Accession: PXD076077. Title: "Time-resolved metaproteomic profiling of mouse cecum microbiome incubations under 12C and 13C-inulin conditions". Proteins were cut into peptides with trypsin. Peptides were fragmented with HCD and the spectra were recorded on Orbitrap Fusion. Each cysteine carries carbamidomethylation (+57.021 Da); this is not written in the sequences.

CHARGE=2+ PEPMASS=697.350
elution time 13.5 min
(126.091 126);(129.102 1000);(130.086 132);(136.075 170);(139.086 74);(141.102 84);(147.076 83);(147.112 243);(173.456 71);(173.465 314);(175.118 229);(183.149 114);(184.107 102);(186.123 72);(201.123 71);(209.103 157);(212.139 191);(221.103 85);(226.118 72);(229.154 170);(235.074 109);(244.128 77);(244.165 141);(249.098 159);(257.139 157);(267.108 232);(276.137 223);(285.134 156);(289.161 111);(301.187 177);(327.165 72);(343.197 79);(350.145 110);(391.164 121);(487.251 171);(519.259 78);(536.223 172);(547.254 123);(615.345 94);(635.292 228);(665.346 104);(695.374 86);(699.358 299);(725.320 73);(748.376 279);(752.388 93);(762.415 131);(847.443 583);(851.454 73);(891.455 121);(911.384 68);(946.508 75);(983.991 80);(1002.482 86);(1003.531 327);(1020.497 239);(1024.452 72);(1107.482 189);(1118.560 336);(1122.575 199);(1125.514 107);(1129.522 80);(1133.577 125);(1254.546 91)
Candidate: M[+15.9949]KDGVVIVNCSR [0.99]
Theoretical neutral mass: 1392.6854 Da
Order not fixed by the main ion series: M1-K2, N9-S11
Fragment annotation:
y1 175.118
y4 536.223
y5 635.292
y6 748.376
y7 847.443
y8 946.508
y9 1003.531
y10 1118.560
b2 276.137
b3 391.164
b5 547.254
b2-64 212.139
b3-64 327.165
a5 519.259
precursor-64(2+) 665.346